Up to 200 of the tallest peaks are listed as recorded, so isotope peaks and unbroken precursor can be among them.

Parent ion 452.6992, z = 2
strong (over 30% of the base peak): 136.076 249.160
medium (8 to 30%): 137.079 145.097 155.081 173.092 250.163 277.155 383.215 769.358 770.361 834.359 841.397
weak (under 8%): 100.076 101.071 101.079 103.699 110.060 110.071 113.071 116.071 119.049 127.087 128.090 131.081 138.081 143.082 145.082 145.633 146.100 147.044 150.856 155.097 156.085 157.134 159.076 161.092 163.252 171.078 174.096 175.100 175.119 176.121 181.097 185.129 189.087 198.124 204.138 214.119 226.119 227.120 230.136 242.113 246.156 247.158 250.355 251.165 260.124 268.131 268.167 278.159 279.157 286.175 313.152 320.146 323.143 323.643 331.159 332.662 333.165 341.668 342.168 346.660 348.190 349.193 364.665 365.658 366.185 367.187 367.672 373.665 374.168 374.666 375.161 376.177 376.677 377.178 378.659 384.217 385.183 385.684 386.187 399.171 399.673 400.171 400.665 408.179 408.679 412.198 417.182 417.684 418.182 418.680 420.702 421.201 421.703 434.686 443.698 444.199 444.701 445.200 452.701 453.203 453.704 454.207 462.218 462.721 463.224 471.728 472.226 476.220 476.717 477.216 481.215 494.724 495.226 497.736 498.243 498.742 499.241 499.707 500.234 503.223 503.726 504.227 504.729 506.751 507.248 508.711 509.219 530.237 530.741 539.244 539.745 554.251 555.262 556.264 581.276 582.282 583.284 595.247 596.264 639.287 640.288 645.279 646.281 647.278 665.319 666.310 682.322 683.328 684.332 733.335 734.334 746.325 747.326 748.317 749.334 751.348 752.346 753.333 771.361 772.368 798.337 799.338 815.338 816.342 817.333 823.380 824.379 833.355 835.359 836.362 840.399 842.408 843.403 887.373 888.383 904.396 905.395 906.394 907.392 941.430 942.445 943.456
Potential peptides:
1) ASTM[+15.9949]DHAR - fairly high
PTMs: oxidation on M4 | Formula: C34H57N13O14S | Calculated monoisotopic mass: 903.3869 Da | Bond coverage: 7 of 7 | Order taken from the database: none
Ion assignments:
Imm-H	110.071
a2	131.081
b2	159.076
y1	175.119
y1 isotope	176.121
b3-18	242.113
y2	246.156
y2 isotope	247.158
b3	260.124
y5^2	323.143
y5^2 isotope	323.643
y6-64^2	341.668
y6-18^2	364.665
y3-17	366.185
y6^2	373.665
y3	383.215
y3 isotope	384.217
y7-64^2	385.183
y7-18^2	408.179
y7^2	417.182
parent-64^2	420.702
parent-64^2 isotope	421.201
parent-64^2 2nd isotope	421.703
parent-18^2	443.698
parent-18^2 isotope	444.199
parent-18^2 2nd isotope	444.701
parent-18^2 3rd isotope	445.200
parent^2	452.701
y4-17	481.215
y4	498.243
y4 isotope	499.241
y5-64	581.276
b6-64	595.247
y5	645.279
y6-64	682.322
y6	746.325
y7-64	769.358
y7	833.355
parent	904.396

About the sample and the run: The analysed material came from Mus musculus. Digestion protease: trypsin. Instrument and fragmentation method: Orbitrap Exploris 480, HCD.